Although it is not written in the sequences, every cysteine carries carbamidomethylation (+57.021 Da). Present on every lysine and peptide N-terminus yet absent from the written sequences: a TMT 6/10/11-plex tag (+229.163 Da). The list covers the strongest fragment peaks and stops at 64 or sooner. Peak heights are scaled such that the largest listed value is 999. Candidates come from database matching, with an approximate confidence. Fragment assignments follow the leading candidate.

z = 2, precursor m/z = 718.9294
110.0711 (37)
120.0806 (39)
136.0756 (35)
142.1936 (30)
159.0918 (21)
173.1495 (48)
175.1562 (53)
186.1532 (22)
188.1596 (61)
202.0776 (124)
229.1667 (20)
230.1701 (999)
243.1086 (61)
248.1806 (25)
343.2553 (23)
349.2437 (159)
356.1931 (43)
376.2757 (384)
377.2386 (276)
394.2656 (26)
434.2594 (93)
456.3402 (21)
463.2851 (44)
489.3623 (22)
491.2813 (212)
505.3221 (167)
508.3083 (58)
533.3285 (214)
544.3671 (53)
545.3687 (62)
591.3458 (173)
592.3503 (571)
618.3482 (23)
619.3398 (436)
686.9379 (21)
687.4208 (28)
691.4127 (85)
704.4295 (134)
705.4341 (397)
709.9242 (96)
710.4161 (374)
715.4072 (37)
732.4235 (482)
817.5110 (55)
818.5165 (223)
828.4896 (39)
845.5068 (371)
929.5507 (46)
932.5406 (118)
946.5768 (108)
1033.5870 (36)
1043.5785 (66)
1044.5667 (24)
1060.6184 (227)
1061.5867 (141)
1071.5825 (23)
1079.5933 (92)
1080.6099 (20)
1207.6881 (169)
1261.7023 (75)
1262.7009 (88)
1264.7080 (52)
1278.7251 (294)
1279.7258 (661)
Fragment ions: y1 +K = 376.2757; y2 +E = 505.3221; y3 +S = 592.3503; y4 +I = 705.4341; y5 +L = 818.5165; y6 +Q = 946.5768; y7 +N = 1060.6184; b1 +F = 377.2386; b2 +N = 491.2813; b3 +Q = 619.3398; b4 +L = 732.4235; b5 +I = 845.5068; b6 +S = 932.5406; b7 +E = 1061.5867; y4-H2O = 687.4208; y6-NH3 = 929.5507; b7-H2O = 1043.5785; a1 = 349.2437; a2 = 463.2851; a3 = 591.3458; a4 = 704.4295; a5 = 817.5110; a7 = 1033.5870; prec-H2O 2+ = 709.9242; prec-NH3 2+ = 710.4161; int. NQ = 243.1086; int. NQL = 356.1931; immonium F = 120.0806; tag ion = 230.1701
Candidate peptides:
1. FNQLISEK: 99%
Modified residues: only the fixed ones
Elemental formula: C60[13C]8H111N13[15N]2O18
Theoretical neutral mass: 1435.8441 Da
Error: +0.1 ppm
Explained intensity: 70%
Bonds covered: 7 of 7
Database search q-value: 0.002
Residues whose order the peaks leave open: none

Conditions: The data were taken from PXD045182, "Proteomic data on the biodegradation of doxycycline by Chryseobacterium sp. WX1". Sample origin: Chryseobacterium sp. P567. Conditions of this sample: strain: WX1; material: cells; time: 24 h; medium: doxycycline degradation medium. Proteolysis was carried out with trypsin. Fragmentation: HCD; instrument: Orbitrap Exploris 480.